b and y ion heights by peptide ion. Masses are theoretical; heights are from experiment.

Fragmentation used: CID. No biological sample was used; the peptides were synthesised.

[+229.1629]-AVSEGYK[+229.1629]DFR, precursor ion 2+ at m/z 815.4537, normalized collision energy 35
301.207 6 b1
322.187 64 y2
400.276 6 b2
437.214 2 y3
487.308 3 b3
507.782 2 y6²⁺
597.350 1 b7²⁺
616.350 14 b4
654.864 6 b8²⁺
665.354 2 y9²⁺
673.372 3 b5
728.398 5 b9²⁺
794.472 5 y4
957.536 1 y5
1014.557 17 y6
1143.600 2 y7
1193.693 3 b7
1230.632 8 y8
1308.720 100 b8
1329.700 5 y9
1455.788 4 b9

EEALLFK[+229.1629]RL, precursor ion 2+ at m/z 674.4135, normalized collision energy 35
259.092 2 b2
288.203 6 y2
330.130 6 b3
396.768 5 y4²⁺
443.214 5 b4
453.310 4 y5²⁺
509.852 12 y6²⁺
530.816 3 b7²⁺
545.371 73 y7²⁺
556.298 2 b5
608.866 100 b8²⁺
609.892 79 y8²⁺
645.461 10 y3
792.529 9 y4
905.613 9 y5
1018.697 6 y6
1060.624 3 b7
1089.735 2 y7
1218.777 2 y8

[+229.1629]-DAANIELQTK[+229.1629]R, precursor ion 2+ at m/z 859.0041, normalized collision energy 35
345.197 10 b1
416.234 6 b2
437.787 1 y5²⁺
487.271 6 b3
502.309 2 y6²⁺
532.377 2 y2
558.851 2 y7²⁺
601.314 15 b4
615.872 3 y8²⁺
633.424 5 y3
651.391 3 y9²⁺
686.909 100 y10²⁺
714.398 10 b5
761.483 6 y4
771.948 11 b10²⁺
843.441 17 b6
874.567 18 y5
956.525 5 b7
1003.610 14 y6
1084.584 5 b8
1116.694 7 y7
1185.631 2 b9
1230.737 8 y8
1301.774 6 y9
1372.811 9 y10
1542.889 7 b10

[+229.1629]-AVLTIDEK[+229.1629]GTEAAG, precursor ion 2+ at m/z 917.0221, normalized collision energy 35
301.207 13 b1
400.276 21 b2
513.360 21 b3
614.407 18 b4
664.913 19 b8²⁺
693.424 11 b9²⁺
727.492 11 b5
743.948 19 b10²⁺
808.469 100 b11²⁺
842.518 72 b6
843.988 69 b12²⁺
862.483 15 y7
879.506 48 b13²⁺
971.561 10 b7
991.526 44 y8
1106.553 21 y9
1219.637 12 y10
1320.684 19 y11
1328.819 2 b8
1433.769 16 y12
1532.837 9 y13

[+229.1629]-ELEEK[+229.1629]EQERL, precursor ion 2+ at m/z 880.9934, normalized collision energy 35
288.203 8 y2
359.213 15 b1
417.246 3 y3
472.297 11 b2
516.306 7 y6²⁺
544.324 1 b5²⁺
545.304 22 y4
580.827 10 y7²⁺
601.339 29 b3
608.845 7 b6²⁺
645.349 13 y8²⁺
672.874 9 b7²⁺
674.347 8 y5
701.891 60 y9²⁺
730.382 30 b4
737.396 16 b8²⁺
815.446 100 b9²⁺
1031.605 31 y6
1087.640 11 b5
1160.647 22 y7
1216.682 29 b6
1289.690 11 y8
1344.741 4 b7
1402.774 15 y9
1473.784 22 b8

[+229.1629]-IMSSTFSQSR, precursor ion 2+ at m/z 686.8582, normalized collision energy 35
262.151 2 y2
312.659 1 y5²⁺
343.254 40 b1
390.210 1 y3
474.295 27 b2
477.242 7 y4
561.327 15 b3
624.310 9 y5
648.359 13 b4
725.358 10 y6
749.406 29 b5
812.390 19 y7
896.475 24 b6
899.422 47 y8
983.507 18 b7
1030.462 100 y9
1111.566 13 b8
1198.598 17 b9

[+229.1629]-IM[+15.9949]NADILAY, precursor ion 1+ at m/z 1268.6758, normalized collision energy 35
490.290 3 b2
604.333 4 b3
675.370 7 b4
790.397 67 b5
903.481 58 b6
1016.565 92 b7
1087.602 100 b8